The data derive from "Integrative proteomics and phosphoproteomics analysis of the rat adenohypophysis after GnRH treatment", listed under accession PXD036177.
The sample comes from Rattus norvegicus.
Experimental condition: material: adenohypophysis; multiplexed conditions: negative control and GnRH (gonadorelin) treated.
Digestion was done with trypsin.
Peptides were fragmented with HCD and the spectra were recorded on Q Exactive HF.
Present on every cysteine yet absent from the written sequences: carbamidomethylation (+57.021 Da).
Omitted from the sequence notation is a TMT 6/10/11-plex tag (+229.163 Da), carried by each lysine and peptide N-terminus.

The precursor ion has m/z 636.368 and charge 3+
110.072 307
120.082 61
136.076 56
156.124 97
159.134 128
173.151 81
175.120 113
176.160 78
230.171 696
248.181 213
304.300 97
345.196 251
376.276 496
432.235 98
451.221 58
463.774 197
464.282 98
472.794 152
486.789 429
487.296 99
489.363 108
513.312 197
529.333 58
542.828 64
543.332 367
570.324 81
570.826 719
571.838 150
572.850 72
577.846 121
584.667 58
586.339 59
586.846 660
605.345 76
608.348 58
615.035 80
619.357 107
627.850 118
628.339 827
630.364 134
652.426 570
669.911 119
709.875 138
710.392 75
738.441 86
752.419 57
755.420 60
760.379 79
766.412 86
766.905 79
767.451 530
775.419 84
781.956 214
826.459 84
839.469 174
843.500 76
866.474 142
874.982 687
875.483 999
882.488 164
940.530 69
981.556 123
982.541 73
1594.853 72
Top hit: DSHKVDN[Deamidated]YLK
Probability: 99%
Elemental formula: C77[13C]12H142N17[15N]3O25; Theoretical neutral mass: 1906.0769 Da; Share of listed intensity explained: 48%; Species: Rattus norvegicus; Precursor neutral mass: 1906.082 Da
Peaks accounted for: 376.28 (y1), 489.36 (y2), 652.43 (y3), 767.45 (y4), 882.49 (y5), 981.56 (y6), 669.91 (y7++), 738.44 (y8++), 781.96 (y9++), 345.20 (b1), 432.24 (b2), 463.77 (b4++), 513.31 (b5++), 570.83 (b6++), 628.34 (b7++), 709.88 (b8++), 766.41 (b9++), 630.36 (precursor-H2O+++), 110.07 (immonium H), 136.08 (immonium Y), 230.17 (intact tag)